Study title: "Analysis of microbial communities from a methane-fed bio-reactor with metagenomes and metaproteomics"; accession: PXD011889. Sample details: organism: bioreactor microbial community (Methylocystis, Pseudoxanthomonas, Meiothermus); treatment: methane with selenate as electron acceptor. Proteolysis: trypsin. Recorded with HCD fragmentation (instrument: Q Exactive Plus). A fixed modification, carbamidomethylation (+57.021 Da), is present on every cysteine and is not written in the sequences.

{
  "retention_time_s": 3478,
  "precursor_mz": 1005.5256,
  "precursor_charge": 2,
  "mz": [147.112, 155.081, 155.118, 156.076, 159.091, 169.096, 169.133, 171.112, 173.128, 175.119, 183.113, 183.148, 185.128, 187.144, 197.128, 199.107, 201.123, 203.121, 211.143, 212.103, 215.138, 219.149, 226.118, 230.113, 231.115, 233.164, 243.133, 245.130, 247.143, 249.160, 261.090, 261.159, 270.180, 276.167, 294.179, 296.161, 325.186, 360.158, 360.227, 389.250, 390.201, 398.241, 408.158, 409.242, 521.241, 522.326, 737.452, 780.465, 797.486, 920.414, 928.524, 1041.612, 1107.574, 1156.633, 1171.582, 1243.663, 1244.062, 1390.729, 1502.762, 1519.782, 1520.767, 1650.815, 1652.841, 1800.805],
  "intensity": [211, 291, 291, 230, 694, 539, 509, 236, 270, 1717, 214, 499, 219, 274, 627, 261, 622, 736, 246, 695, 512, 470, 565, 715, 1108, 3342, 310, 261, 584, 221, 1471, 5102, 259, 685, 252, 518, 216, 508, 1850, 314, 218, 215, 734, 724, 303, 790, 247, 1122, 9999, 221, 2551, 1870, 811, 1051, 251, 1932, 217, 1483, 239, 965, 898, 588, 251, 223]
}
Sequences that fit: {"IFVMEFADLM(+15.99)PPTLITR": "60%", "IFVM(+15.99)EFADLMPPTLITR": "35%"}
Fragment assignments for the first candidate:
175.119	y1
276.167	y2
389.250	y3
797.486	y7
1243.663	y11
1390.729	y12
1519.782	y13
1650.815	y14
261.159	b2
360.227	b3
780.465	y7-NH3
1502.762	y13-NH3
233.164	a2
171.112	int(PT-CO)
187.144	int(TL-CO)
197.128	int(TL-H2O)
199.107	int(PT)
203.121	int(VM-CO)
215.138	int(TL)
219.149	int(FV-CO)
231.115	int(VM)
247.143	int(FV)
261.090	int(ME)
296.161	int(PPT)
360.158	int(VME)
408.158	int(MEF)
409.242	int(PPTL)
522.326	int(PPTLI)